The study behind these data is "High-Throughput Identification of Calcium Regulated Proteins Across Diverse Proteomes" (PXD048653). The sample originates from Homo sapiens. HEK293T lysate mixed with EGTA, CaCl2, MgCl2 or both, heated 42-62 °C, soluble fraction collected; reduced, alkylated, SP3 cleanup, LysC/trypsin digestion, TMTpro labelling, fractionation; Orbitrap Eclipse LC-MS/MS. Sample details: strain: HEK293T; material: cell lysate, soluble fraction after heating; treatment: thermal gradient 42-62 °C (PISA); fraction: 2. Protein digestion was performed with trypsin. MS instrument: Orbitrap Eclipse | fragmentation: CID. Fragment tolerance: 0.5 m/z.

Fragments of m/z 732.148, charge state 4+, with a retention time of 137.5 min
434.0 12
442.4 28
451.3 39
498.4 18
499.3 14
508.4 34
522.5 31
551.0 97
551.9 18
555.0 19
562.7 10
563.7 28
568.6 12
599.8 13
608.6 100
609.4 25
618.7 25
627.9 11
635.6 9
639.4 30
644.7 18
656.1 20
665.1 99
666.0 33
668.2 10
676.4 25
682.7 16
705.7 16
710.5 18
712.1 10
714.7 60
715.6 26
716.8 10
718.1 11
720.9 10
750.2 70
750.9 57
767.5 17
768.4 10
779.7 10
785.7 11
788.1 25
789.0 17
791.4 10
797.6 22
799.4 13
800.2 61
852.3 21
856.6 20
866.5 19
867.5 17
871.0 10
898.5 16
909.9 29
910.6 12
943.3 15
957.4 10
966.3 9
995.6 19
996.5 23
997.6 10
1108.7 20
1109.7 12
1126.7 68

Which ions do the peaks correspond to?
451.3  y1
522.5  y3 2+
551.0  y4 2+
665.1  y6 2+
788.1  y8 2+
966.3  y11 2+
767.5  b4
866.5  b5
995.6  b6
1108.7  b7
676.4  b9 2+
750.2  b10 2+
799.4  b11 2+
608.6  y5 2+ or a3
714.7  y7 2+ or y13-H2O 3+
768.4  b4 isotope
1109.7  b7 isotope

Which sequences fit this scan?
1) [+304.2071]-MVTMVEIDQM[+15.9949]VIDGC[+57.0215]K[+304.2071]K[+304.2071] (99%)

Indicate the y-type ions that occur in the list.
y1, y3, y4, y6, y8 and y11.

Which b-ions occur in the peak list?
b4, b5, b6, b7, b9, b10 and b11.